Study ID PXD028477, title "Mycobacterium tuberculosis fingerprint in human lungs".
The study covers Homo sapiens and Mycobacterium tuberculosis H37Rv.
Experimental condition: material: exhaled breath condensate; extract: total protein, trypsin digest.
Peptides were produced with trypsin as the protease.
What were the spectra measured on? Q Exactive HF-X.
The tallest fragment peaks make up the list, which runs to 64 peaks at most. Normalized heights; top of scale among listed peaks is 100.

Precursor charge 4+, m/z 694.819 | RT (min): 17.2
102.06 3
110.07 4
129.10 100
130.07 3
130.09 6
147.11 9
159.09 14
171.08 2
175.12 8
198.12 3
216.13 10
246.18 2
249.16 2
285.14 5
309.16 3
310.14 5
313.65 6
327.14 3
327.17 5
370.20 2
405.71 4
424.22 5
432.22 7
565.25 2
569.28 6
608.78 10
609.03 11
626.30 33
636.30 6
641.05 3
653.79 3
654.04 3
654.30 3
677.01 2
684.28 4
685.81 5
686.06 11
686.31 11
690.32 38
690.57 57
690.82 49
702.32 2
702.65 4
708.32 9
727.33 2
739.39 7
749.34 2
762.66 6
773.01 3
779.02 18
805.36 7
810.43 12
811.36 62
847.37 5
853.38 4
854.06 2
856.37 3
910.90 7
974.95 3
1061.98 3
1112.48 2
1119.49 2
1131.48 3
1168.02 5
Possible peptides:
* ESKPPDSSKDECM(+15.99)VKWCAIGHQER (more likely than not)
* ESKPPDSSKDECMVKW(+15.99)CAIGHQER (less likely)
Too few site-determining ions to place the modification firmly.
Source protein: Serotransferrin (TF, Q29443)
Position in protein: 351-374
What each peak is (top candidate): 102.06 is a1, 110.07 is Imm-H, 159.09 is Imm-W, 175.12 is y1, 198.12 is int. SK-H2O, 216.13 is int. SK, 285.14 is y4²⁺, 310.14 is int. PPD, 313.65 is y5²⁺, 327.17 is b3-H2O, 370.20 is y6²⁺, 405.71 is y7²⁺, 424.22 is b4-H2O, 432.22 is y3, 569.28 is y4, 608.78 is y21⁴⁺, 609.03 is y21⁴⁺+i, 626.30 is y5, 636.30 is b6-H2O, 690.32 is prec-H2O⁴⁺, 690.57 is prec-NH3⁴⁺, 690.82 is prec-NH3⁴⁺+i, 708.32 is y18³⁺, 739.39 is y6, 779.02 is y20³⁺, 810.43 is y7, 811.36 is y21³⁺, 853.38 is y14²⁺, 854.06 is y22³⁺, 910.90 is y15²⁺, 974.95 is y16²⁺, 1061.98 is y18²⁺, 1119.49 is y19²⁺, 1168.02 is y20²⁺